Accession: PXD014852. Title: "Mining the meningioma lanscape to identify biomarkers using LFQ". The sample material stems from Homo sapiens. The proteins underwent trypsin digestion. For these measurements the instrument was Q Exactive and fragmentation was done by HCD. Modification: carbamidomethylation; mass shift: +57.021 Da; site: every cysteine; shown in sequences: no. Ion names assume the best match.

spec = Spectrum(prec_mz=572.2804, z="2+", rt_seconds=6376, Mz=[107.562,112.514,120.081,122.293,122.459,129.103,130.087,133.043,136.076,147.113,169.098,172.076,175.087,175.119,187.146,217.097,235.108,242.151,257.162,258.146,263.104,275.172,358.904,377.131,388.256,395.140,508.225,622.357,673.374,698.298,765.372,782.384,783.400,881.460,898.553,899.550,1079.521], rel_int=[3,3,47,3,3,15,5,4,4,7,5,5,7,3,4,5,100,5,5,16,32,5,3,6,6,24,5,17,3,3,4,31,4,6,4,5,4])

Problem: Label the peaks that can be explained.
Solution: 147.113 -> y1, 275.172 -> y2, 388.256 -> y3, 622.357 -> y5, 782.384 -> y6, 881.460 -> y7, 263.104 -> b2, 129.103 -> y1-H2O, 130.087 -> y1-NH3, 257.162 -> y2-H2O, 258.146 -> y2-NH3, 765.372 -> y6-NH3, 235.108 -> a2, 242.151 -> internal LQ, 377.131 -> internal CSF-H2O, 395.140 -> internal CSF, 508.225 -> internal CSFL, 120.081 -> imm(F), 133.043 -> imm(C(cam))

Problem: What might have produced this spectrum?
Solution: DFVCSFLQK
Estimated probability: 99%

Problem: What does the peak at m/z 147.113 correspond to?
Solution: Assignment for m/z 147.113: y1, i.e. the last residue (K), charge 1+.

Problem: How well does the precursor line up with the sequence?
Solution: From the calculated m/z, 572.2788, an error of +2.8 ppm follows.

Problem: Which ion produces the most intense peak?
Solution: The ion a2 gives the peak at m/z 235.108; it corresponds to the first 2 residues (DF), charge 1+, minus CO.

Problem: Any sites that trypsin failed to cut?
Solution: It has none.